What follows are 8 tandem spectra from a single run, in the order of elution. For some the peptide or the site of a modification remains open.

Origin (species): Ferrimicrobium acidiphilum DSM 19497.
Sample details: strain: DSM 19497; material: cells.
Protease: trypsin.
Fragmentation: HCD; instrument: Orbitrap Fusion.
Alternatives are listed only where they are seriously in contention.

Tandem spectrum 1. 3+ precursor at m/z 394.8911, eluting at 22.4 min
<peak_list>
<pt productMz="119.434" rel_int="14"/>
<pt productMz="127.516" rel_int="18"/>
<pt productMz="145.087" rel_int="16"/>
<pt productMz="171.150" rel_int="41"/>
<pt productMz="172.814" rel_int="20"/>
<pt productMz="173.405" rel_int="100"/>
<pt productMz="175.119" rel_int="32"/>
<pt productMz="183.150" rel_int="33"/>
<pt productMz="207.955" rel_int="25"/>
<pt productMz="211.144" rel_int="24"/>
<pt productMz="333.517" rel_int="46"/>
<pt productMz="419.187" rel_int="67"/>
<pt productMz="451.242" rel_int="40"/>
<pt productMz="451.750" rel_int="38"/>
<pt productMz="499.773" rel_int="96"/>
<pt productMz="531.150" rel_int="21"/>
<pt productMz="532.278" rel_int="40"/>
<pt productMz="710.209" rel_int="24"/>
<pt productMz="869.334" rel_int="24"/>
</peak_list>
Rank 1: LAPLIDNDRR, fairly confident, 85%; alternatively something else, doubtful, 15%
Explained intensity: 30%
Protein match: maltose alpha-D-glucosyltransferase (treS, A0A0D8FYM6)
Protein's organism: Ferrimicrobium acidiphilum
Fragment ions: y1 (175.12); y8^3+ (333.52); y7^2+ (451.24); y8^2+ (499.77)

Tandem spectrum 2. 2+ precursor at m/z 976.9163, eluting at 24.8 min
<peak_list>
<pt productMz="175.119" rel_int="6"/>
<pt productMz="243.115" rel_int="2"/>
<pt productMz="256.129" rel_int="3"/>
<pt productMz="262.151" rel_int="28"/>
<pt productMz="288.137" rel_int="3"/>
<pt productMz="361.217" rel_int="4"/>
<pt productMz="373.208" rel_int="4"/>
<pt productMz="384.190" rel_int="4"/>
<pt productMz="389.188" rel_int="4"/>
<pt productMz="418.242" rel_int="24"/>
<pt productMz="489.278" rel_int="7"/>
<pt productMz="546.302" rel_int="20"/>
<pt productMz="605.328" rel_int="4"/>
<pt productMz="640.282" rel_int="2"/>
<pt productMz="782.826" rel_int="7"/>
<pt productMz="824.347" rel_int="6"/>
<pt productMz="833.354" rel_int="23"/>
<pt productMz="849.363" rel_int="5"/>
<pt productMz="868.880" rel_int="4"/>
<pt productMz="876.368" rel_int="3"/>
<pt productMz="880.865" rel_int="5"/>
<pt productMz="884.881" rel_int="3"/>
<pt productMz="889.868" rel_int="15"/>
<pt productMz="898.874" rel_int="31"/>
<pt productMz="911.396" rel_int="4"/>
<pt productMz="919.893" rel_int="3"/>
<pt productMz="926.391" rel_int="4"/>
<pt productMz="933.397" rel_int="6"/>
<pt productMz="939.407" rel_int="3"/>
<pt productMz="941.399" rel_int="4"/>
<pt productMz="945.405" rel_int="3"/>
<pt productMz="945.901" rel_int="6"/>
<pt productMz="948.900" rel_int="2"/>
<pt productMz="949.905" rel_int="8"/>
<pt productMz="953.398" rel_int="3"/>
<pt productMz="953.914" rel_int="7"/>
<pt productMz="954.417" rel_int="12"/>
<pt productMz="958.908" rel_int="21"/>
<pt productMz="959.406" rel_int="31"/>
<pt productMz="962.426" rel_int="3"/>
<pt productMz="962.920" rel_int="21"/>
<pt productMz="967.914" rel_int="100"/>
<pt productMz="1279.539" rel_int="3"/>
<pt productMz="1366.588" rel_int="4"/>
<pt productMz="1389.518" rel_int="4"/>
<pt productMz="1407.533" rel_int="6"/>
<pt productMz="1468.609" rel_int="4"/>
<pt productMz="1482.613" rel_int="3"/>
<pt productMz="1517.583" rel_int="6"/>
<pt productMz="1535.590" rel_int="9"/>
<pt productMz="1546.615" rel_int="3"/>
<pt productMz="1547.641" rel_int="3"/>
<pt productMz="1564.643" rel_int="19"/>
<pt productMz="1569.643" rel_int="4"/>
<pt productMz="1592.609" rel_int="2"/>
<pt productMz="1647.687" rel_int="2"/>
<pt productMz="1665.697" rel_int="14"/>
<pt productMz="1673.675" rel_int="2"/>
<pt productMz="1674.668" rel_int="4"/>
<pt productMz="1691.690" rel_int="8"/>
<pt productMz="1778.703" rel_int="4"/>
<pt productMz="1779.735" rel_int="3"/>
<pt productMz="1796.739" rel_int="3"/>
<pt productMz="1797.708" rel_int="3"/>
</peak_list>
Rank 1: unassigned

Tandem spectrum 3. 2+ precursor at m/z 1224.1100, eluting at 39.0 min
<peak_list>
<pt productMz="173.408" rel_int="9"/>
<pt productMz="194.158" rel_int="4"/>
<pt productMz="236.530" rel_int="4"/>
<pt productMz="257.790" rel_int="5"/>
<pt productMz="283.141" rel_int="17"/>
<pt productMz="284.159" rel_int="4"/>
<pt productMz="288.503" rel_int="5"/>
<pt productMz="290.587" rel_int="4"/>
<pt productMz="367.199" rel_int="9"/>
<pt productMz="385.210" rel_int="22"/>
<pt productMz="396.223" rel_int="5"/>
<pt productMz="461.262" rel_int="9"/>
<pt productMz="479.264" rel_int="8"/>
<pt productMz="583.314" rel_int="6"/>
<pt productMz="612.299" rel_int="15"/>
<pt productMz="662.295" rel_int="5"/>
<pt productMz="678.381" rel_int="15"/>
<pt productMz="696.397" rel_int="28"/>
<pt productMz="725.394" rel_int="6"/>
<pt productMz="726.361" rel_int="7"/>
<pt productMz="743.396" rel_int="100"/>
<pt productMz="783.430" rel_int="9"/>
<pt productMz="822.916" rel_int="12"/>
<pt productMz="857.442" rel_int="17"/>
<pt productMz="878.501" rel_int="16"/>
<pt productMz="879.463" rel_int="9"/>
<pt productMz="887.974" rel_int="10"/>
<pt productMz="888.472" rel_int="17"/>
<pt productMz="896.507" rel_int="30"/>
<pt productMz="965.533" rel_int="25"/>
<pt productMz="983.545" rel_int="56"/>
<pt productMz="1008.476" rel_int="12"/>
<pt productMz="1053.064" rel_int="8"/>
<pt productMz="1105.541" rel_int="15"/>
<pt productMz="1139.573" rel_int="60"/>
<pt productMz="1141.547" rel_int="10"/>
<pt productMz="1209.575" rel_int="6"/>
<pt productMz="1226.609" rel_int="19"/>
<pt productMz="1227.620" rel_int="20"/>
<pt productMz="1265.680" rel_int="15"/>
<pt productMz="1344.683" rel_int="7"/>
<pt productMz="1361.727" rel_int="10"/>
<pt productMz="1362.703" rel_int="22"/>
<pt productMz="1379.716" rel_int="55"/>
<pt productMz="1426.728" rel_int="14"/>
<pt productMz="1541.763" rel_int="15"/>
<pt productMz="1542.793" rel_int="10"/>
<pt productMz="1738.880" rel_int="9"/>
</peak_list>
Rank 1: no peptide assigned

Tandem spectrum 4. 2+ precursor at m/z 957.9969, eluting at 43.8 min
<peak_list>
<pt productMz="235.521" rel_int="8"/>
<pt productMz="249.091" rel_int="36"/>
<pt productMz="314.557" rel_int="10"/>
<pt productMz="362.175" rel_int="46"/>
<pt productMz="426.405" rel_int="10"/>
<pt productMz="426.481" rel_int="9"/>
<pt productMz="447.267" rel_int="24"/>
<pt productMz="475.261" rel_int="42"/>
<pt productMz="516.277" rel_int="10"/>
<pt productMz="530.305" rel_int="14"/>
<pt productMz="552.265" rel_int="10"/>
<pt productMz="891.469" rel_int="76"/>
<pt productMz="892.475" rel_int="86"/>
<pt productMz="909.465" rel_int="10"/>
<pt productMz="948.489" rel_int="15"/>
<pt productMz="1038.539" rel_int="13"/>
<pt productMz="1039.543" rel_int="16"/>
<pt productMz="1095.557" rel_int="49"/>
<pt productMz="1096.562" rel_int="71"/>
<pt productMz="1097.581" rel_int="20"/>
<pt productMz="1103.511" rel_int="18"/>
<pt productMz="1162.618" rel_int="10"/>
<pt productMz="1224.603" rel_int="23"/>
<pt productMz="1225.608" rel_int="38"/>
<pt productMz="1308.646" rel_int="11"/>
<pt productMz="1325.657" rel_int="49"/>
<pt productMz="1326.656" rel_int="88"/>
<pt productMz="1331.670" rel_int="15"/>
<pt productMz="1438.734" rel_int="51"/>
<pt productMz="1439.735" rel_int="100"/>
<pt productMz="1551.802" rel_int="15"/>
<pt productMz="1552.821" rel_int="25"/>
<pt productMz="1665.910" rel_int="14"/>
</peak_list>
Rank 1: none found
Seems to contain ions of: TM(ox)LILTEGFPTYGGLAGR, 2+, precursor 957.00. Ions: b2 (249.09); b3 (362.18); b4 (475.26); y6 (530.31); y9 (891.47); y10 (1038.54); y11 (1095.56); y12 (1224.60); y13 (1325.66); y14 (1438.73)

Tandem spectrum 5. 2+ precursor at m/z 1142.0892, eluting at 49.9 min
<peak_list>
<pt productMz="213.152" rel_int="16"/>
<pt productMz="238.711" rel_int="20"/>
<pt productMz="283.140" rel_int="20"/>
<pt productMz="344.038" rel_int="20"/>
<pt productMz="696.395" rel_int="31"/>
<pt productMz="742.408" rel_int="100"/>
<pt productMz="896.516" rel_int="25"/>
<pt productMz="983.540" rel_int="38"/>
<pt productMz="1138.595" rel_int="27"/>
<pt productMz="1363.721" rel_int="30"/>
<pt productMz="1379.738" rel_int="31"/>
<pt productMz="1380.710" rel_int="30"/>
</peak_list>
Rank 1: no peptide assigned

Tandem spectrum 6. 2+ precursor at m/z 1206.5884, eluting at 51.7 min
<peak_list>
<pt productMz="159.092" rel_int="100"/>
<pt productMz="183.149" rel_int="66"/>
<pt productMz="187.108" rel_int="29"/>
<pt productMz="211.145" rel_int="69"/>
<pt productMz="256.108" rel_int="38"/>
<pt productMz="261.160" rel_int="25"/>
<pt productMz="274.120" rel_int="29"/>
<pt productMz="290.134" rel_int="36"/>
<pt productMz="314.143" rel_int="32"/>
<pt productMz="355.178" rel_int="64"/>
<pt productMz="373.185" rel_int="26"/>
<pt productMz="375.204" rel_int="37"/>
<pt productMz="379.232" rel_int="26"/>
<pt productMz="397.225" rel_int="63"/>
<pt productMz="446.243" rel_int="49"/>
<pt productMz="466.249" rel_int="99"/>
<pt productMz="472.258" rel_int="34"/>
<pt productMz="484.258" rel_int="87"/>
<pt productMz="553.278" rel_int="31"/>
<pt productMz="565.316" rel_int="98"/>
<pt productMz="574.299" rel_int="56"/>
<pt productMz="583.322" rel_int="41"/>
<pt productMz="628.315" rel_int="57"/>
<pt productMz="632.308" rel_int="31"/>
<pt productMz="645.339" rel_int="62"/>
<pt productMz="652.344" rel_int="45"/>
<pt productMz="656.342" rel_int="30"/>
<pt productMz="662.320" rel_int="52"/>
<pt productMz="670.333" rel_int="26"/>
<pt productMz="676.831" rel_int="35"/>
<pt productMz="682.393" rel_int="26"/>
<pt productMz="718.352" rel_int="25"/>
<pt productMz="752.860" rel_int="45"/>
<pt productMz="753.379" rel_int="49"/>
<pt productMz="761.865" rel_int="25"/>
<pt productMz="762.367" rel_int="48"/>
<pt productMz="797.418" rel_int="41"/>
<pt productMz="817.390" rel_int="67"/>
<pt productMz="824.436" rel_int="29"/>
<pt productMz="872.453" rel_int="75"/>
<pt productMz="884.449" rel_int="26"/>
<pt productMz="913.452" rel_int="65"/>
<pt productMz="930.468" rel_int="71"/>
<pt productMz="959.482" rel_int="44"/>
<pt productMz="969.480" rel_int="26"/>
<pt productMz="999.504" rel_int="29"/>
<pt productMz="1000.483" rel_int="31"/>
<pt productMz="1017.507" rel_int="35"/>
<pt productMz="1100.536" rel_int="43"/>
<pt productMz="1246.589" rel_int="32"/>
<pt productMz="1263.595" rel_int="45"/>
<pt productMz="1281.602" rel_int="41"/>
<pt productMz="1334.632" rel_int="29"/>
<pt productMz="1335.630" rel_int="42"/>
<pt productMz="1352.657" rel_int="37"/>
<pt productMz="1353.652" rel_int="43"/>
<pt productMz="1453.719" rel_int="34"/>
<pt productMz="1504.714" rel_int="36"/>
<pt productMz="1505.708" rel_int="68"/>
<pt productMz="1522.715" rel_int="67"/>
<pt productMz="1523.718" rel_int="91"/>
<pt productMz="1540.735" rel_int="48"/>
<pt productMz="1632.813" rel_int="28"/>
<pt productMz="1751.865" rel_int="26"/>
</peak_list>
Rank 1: no reliable match

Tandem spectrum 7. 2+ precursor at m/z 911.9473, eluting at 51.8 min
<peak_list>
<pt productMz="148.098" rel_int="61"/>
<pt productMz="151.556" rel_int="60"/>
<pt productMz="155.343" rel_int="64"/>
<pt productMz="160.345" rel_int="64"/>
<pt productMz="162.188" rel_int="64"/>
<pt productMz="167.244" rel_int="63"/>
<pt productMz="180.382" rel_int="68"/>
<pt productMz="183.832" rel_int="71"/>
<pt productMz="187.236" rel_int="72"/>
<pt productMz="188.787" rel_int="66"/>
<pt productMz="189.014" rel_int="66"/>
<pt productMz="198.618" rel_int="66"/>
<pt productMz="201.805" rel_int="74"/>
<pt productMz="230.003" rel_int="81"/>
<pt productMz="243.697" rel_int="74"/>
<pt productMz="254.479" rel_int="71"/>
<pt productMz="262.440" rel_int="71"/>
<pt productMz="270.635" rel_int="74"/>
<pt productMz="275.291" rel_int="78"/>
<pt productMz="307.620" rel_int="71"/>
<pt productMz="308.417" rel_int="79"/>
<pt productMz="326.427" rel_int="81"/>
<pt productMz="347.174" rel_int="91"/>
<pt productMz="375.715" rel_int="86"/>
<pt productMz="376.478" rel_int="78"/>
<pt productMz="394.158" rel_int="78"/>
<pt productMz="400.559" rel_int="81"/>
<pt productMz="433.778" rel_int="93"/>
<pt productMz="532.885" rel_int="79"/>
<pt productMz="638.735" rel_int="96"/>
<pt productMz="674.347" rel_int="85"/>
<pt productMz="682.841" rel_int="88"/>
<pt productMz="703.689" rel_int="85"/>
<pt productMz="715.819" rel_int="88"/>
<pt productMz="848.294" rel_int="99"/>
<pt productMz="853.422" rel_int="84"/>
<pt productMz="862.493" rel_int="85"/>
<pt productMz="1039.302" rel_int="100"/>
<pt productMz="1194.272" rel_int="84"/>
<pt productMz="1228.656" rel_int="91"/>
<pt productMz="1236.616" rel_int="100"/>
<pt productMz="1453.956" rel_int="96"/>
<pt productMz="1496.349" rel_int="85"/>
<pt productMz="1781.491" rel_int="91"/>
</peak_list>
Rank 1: unassigned

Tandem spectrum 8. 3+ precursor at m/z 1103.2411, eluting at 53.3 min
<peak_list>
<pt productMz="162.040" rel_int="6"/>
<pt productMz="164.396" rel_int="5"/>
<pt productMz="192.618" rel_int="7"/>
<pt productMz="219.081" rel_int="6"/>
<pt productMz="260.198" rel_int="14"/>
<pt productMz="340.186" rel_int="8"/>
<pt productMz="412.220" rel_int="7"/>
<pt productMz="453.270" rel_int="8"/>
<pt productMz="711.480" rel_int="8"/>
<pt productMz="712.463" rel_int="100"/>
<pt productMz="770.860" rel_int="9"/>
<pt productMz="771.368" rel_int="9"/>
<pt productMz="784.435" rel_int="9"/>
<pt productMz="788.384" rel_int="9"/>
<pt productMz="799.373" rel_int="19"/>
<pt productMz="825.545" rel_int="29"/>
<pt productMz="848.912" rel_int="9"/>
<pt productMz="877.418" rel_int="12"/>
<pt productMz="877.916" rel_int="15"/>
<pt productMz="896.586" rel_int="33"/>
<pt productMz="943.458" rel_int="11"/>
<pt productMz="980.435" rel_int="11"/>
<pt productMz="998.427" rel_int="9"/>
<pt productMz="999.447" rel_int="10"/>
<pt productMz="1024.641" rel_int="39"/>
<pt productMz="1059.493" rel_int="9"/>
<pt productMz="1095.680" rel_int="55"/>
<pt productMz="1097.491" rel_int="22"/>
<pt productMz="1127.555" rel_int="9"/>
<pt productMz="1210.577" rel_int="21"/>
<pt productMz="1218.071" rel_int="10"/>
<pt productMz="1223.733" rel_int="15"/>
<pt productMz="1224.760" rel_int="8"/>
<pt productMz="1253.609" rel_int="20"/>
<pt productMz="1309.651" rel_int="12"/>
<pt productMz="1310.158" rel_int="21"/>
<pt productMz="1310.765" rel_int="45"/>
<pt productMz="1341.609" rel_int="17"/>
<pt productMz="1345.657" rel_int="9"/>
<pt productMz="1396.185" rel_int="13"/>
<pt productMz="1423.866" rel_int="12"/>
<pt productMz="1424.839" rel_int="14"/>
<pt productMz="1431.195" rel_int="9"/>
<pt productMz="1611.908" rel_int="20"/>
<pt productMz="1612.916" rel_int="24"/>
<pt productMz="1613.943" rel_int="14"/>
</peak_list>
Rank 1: unassigned